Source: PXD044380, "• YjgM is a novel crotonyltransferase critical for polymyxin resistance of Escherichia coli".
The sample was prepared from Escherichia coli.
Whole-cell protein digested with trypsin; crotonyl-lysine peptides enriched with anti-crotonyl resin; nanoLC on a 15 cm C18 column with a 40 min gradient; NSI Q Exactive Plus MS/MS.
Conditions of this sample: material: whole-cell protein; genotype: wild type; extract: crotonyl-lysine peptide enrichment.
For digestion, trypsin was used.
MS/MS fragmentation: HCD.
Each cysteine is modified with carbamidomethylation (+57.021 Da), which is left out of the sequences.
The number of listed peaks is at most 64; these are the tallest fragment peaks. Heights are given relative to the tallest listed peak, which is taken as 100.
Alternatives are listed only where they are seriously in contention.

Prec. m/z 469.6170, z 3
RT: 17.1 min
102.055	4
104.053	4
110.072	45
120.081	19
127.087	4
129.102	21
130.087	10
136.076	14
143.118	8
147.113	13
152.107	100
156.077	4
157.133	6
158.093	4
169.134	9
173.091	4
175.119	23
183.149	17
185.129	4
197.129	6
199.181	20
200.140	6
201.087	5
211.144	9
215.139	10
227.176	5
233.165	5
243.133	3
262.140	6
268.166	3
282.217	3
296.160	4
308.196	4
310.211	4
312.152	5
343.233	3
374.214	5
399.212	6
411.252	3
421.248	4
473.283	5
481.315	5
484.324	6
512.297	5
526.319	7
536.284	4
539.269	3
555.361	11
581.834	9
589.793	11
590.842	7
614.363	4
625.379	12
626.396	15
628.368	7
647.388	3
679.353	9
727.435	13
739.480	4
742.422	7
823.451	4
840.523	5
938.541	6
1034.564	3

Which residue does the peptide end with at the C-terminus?
Lysine (K)

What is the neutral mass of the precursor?
1405.829 Da, from (m/z − 1.00728) × 3.

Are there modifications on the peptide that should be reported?
Yes. Modification entry: crotonylation on K5.

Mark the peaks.
102.055 Imm-E | 129.102 y1-H2O | 130.087 y1-NH3 | 147.113 y1 | 199.181 a2 | 227.176 b2 | 262.140 y2 | 526.319 y8^2 | 581.834 y9-H2O^2 | 590.842 y9^2 | 614.363 y5 | 647.388 y10^2 | 742.422 y6 | 938.541 y7

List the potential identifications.
#1 LLELK[Crotonyl]QRPVDK: 99%

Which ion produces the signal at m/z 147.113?
Assignment for m/z 147.113: y1, i.e. the last residue (K), charge 1+.

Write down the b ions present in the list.
b2.

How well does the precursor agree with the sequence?
-0.1 ppm, based on a calculated m/z of 469.6170.

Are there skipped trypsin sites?
Count: 0.